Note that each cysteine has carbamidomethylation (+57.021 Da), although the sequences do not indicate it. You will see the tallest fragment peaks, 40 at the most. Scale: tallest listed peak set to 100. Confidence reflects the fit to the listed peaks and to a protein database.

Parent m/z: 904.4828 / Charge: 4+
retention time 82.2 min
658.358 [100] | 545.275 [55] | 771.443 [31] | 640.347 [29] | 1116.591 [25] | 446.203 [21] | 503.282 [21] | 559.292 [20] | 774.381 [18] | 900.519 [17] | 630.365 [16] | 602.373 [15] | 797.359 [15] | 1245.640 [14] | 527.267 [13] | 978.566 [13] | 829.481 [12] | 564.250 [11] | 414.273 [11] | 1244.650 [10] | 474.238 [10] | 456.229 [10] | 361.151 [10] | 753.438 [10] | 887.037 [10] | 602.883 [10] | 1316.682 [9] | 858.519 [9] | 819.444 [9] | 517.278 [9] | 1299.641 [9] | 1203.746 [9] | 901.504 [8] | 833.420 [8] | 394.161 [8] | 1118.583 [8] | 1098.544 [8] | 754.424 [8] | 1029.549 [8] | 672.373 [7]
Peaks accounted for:
* 1116.591 = y10
* 503.282 = y4
* 900.519 = y8
* 602.373 = b11++
* 978.566 = b19++
* 829.481 = y7
* 1244.650 = y12
* 1203.746 = b11
* 1098.544 = y22-NH3++
* 1029.549 = y9
First choice: RKPVLPALTINPTIAEGPSPTSEGASEANLVDLQK as its M+1 isotope, outside chance; RKPVLPALTIN[Deamidated]PTIAEGPSPTSEGASEANLVDLQK, outside chance
The 1 Da shift has two readings: isotope or deamidation.

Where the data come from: The analysed material came from Homo sapiens. Proteolysis: trypsin. Frag. method: HCD.